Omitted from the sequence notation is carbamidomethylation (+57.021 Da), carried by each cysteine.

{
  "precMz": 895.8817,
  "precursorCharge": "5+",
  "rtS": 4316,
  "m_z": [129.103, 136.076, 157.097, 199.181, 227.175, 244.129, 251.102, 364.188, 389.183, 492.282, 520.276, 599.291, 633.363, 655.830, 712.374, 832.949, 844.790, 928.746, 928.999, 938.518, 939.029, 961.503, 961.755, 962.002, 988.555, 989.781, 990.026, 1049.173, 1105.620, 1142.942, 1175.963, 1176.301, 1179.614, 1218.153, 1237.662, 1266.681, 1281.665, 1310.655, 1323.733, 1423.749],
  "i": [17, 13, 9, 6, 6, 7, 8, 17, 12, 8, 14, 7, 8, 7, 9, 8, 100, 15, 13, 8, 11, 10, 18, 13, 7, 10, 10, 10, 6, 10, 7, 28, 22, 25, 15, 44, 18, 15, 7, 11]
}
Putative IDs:
  GVSYLLMGQVEENRGPVLPPESFVVLHRPNQDQILTNLSK with an M+1 precursor: 0.85
Molecular formula: C199H321N55O60S
Monoisotopic mass: 4473.3479 Da
Bond coverage: 10 of 39
Taxon: Homo sapiens
Neutral mass: 4474.372 Da (M+1 peak)
Order not fixed by the main ion series: G1-V2, Y4-L5, G8-Q9, E11-L18, P20-V24, V25-K40
Peaks accounted for:
| m/z | ion |
|---|---|
| 844.79 | y22^3 |
| 1266.68 | y22^2 |
| 1176.30 | y31^3+i |
| 1218.15 | y21^2 |
| 364.19 | internal SYL |
| 129.10 | a2 |
| 1237.66 | y33^3 |
| 520.28 | b5 |
| 136.08 | imm Y |
| 389.18 | b4-H2O |
| 1142.94 | y30^3 |
| 157.10 | b2 |
| 633.36 | b6 |
| 492.28 | a5 |
| 938.52 | y16^2 |
| 251.10 | internal SY |
| 1175.96 | y31^3 |
| 244.13 | b3 |
| 199.18 | internal LL-CO |
| 227.18 | internal LL |

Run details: Organism of origin: Homo sapiens. Peptides were generated by digestion with trypsin. Fragmented by HCD.